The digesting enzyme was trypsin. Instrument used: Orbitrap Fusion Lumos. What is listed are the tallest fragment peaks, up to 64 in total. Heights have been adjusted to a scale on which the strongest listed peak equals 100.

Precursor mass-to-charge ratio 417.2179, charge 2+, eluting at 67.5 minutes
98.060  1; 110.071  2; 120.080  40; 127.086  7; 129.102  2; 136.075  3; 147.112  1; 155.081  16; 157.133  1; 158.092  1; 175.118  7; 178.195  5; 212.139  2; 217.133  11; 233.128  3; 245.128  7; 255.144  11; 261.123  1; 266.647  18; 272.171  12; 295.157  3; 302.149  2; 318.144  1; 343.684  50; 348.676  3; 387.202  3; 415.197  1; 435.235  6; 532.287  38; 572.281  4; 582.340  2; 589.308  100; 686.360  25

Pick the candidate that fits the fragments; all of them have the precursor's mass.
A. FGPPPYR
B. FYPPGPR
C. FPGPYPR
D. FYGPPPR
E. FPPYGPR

Which one? C, FPGPYPR. Compare the matched b and y ions: 7 for A, 4 for B, 11 for C, 4 for D and 7 for E.

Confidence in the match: very strong
Ions assigned: 120.080: Imm-F | 127.086: internal PG-CO | 136.075: Imm-Y | 155.081: internal PG | 158.092: y1-NH3 | 175.118: y1 | 217.133: a2 | 233.128: internal PY-CO | 245.128: b2 | 255.144: y2-NH3 | 261.123: internal PY | 266.647: y4 2+ | 272.171: y2 | 295.157: y5 2+ | 302.149: b3 | 318.144: internal GPY | 343.684: y6 2+ | 415.197: internal PGPY | 435.235: y3 | 532.287: y4 | 572.281: y5-NH3 | 589.308: y5 | 686.360: y6